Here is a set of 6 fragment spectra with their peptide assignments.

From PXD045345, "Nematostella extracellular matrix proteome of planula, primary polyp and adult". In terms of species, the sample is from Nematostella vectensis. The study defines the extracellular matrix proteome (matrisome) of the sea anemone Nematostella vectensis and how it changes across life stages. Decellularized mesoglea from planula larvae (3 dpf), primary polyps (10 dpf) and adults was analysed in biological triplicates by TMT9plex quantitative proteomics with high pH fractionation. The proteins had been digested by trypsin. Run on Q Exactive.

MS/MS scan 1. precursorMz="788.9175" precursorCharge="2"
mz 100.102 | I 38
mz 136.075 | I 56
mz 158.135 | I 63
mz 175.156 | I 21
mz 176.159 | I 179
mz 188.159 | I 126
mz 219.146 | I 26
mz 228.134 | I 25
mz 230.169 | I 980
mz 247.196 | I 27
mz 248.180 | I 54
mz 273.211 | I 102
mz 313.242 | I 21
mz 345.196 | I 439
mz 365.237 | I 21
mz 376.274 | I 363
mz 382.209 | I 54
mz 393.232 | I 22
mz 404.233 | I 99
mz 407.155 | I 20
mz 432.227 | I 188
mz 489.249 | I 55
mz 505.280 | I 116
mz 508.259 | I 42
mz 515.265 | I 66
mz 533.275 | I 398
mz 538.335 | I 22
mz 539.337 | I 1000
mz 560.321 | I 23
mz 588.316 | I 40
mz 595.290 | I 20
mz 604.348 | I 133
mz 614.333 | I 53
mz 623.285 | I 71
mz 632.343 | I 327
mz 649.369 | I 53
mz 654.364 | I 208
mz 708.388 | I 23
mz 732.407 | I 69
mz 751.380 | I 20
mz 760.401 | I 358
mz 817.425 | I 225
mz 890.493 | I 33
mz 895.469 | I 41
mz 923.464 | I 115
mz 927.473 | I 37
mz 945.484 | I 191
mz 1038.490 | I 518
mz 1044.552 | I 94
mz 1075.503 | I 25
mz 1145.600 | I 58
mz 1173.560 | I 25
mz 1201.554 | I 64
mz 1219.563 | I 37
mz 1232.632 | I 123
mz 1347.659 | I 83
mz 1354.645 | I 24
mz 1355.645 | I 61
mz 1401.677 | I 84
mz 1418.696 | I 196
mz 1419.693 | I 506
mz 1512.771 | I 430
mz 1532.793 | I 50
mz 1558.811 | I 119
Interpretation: [+229.1629]-DSTVQYDYK[+229.1629] (99%)
Ion assignments:
136.075	imm Y
228.134	int(VQ)
230.169	intact tag
345.196	b1
376.274	y1
404.233	a2
407.155	int(QYD)
432.227	b2
505.280	a3
515.265	b3-H2O
533.275	b3
539.337	y2
604.348	a4
614.333	b4-H2O
632.343	b4
654.364	y3
732.407	a5
760.401	b5
817.425	y4
895.469	a6
923.464	b6
927.473	y5-H2O
945.484	y5
1038.490	b7
1044.552	y6
1145.600	y7
1173.560	a8
1201.554	b8
1232.632	y8

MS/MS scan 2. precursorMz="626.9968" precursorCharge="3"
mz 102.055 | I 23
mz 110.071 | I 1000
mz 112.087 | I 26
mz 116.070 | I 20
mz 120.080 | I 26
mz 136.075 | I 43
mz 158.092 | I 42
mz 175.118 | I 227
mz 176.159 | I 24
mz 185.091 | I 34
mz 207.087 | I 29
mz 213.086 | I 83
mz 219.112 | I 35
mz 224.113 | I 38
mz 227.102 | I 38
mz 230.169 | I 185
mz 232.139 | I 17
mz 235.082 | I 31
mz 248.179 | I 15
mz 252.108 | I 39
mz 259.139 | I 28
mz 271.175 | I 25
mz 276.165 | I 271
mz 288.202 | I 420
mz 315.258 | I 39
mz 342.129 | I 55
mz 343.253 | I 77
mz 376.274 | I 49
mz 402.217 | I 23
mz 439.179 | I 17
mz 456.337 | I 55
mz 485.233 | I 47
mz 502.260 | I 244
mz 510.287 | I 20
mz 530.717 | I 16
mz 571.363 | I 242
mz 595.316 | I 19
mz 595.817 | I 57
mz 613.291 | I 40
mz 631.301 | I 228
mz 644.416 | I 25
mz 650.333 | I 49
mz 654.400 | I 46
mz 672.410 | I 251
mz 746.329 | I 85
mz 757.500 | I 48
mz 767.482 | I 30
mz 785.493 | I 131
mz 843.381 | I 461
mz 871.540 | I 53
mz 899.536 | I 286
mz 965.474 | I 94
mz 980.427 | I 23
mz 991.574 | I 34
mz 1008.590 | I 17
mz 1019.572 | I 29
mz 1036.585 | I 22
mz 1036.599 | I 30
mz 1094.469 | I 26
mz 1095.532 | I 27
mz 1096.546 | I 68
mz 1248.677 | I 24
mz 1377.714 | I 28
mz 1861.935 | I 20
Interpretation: [+229.1629]-LLDTINHPDEPETR (99%)
Ion assignments:
102.055	imm E
110.071	imm H
112.087	imm R-NH3
158.092	y1-NH3
175.118	y1
185.091	int(PD-CO)
213.086	int(PD)
224.113	int(NH-CO)
227.102	int(EP)
230.169	intact tag
252.108	int(NH)
259.139	y2-NH3
276.165	y2
315.258	a1
342.129	int(PDE)
343.253	b1
439.179	int(PDEP)
456.337	b2
485.233	y4-NH3
502.260	y4
510.287	b7-NH3^2
571.363	b3
613.291	y5-H2O
631.301	y5
644.416	a4
654.400	b4-H2O
672.410	b4
746.329	y6
757.500	a5
767.482	b5-H2O
785.493	b5
843.381	y7
871.540	a6
899.536	b6
1019.572	b7-NH3
1036.599	b7
1248.677	b9
1377.714	b10

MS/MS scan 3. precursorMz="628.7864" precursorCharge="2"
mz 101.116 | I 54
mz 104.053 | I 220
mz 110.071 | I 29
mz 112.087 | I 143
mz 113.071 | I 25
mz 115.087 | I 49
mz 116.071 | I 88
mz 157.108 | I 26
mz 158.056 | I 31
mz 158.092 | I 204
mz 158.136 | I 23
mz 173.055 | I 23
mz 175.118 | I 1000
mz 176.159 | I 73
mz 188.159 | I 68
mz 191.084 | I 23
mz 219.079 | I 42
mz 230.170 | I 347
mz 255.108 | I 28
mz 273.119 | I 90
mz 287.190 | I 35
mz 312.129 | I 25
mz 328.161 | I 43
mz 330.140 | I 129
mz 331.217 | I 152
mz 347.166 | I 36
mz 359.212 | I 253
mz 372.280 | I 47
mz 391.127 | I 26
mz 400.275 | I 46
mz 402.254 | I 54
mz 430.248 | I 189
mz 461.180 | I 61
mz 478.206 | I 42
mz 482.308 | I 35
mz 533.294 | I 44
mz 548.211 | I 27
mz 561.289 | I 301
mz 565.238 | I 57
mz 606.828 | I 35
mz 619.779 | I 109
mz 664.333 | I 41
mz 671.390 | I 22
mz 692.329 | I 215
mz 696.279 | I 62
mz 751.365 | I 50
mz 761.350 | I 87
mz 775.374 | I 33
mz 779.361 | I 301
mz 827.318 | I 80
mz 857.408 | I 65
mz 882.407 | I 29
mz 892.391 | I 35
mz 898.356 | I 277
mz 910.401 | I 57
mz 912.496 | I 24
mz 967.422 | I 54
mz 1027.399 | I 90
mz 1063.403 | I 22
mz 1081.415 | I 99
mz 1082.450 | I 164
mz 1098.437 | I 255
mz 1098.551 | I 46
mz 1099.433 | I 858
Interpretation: [+229.1629]-EAMMSMGDR (99%)
Ion assignments:
104.053	imm M
112.087	imm R-NH3
157.108	y1-H2O
158.092	y1-NH3
173.055	int(GD)
175.118	y1
191.084	int(MS-CO)
219.079	int(MS)
230.170	intact tag
273.119	y2-NH3
330.140	y3-NH3
331.217	a1
347.166	y3
359.212	b1
391.127	int(SMGD)
402.254	a2
430.248	b2
461.180	y4-NH3
478.206	y4
533.294	a3
548.211	y5-NH3
561.289	b3
565.238	y5
619.779	p-H2O^2
664.333	a4
692.329	b4
696.279	y6
751.365	a5
761.350	b5-H2O
779.361	b5
827.318	y7
882.407	a6
892.391	b6-H2O
898.356	y8
910.401	b6
967.422	b7
1082.450	b8

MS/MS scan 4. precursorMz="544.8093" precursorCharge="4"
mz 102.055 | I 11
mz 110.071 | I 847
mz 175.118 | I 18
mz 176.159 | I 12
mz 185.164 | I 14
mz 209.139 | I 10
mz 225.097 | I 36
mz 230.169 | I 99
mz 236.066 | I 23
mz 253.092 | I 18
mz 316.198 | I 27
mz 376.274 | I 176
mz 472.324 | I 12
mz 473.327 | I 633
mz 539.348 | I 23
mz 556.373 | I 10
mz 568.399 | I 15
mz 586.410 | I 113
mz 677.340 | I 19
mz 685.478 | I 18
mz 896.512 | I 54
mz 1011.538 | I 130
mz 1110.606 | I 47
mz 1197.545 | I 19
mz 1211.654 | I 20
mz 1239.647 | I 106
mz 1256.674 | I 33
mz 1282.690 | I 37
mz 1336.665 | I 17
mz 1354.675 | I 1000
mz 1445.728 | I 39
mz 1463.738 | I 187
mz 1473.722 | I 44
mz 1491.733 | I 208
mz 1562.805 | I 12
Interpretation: [+229.1629]-GLRPQDDVEDHVLPK[+229.1629] (99%)
Ion assignments:
102.055	imm E
110.071	imm H
225.097	int(DH-CO)
230.169	intact tag
253.092	int(DH)
376.274	y1
473.327	y2
539.348	b3-NH3
556.373	b3
568.399	y3-H2O
586.410	y3
685.478	y4
896.512	b6
1011.538	b7
1110.606	b8
1211.654	a9
1239.647	b9
1336.665	b10-H2O
1354.675	b10
1463.738	a11
1473.722	b11-H2O
1491.733	b11

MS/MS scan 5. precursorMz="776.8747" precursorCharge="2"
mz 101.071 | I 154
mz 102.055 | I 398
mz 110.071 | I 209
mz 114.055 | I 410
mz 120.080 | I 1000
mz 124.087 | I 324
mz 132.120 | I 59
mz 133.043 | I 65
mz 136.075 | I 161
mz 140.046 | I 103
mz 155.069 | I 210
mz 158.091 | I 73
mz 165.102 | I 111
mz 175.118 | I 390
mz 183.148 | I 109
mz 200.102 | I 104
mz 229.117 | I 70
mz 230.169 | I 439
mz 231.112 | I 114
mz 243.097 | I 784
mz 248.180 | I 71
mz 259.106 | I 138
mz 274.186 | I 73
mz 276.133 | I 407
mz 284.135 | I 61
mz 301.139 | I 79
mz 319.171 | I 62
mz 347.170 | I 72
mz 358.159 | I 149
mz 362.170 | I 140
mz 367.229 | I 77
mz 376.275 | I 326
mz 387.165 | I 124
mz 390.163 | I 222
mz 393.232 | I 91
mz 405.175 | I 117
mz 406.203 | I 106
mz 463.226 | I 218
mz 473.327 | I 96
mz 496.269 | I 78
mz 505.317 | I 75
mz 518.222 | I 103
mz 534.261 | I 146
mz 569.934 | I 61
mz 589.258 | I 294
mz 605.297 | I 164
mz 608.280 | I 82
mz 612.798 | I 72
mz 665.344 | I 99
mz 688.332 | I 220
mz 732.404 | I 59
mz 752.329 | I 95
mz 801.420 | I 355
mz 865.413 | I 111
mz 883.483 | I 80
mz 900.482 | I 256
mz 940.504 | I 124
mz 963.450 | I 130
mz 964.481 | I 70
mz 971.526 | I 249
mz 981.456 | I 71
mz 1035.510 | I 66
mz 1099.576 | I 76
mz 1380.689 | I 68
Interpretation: [+42.0106]-AEFQAVIM[+15.9949]AAGSGSR (99%)
Ion assignments:
101.071	imm Q
102.055	imm E
114.055	b1
120.080	imm F
158.091	y1-NH3
175.118	y1
200.102	int(QA)
243.097	b2
276.133	int(FQ)
319.171	y3
347.170	int(FQA)
362.170	a3
387.165	int(EFQ-H2O)
390.163	b3
405.175	int(EFQ)
406.203	y4
463.226	y5
518.222	b4
534.261	y6
589.258	b5
605.297	y7
688.332	b6
752.329	y8
801.420	b7
865.413	y9
900.482	y10-CH4SO
964.481	y10
971.526	y11-CH4SO
1035.510	y11
1099.576	y12-CH4SO

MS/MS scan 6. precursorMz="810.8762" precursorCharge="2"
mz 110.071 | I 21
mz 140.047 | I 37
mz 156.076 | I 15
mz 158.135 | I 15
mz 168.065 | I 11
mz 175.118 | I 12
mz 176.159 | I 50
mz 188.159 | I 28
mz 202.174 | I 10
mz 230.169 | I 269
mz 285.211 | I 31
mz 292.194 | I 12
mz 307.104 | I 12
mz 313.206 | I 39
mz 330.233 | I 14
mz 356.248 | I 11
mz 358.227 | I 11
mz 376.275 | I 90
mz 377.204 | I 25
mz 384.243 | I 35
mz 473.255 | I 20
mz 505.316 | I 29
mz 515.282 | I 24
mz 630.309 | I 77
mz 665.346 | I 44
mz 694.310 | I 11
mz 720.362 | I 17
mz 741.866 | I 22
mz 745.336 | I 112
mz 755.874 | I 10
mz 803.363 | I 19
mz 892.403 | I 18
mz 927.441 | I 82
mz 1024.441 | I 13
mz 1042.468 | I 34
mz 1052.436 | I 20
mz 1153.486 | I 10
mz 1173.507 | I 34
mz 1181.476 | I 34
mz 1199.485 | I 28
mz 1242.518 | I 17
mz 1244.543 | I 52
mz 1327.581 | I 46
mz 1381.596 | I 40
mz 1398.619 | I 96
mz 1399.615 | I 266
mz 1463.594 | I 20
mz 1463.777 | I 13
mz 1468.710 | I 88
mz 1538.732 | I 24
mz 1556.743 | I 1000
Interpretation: [+229.1629]-M[+15.9949]AMDDFC[+57.0215]EK[+229.1629] (90%)
Ion assignments:
230.169	intact tag
376.275	y1
377.204	b1
384.243	b2-CH4SO
505.316	y2
515.282	b3-CH4SO
630.309	b4-CH4SO
665.346	y3
694.310	b4
745.336	b5-CH4SO
892.403	b6-CH4SO
927.441	y5
1042.468	y6
1052.436	b7-CH4SO
1173.507	y7
1181.476	b8-CH4SO
1244.543	y8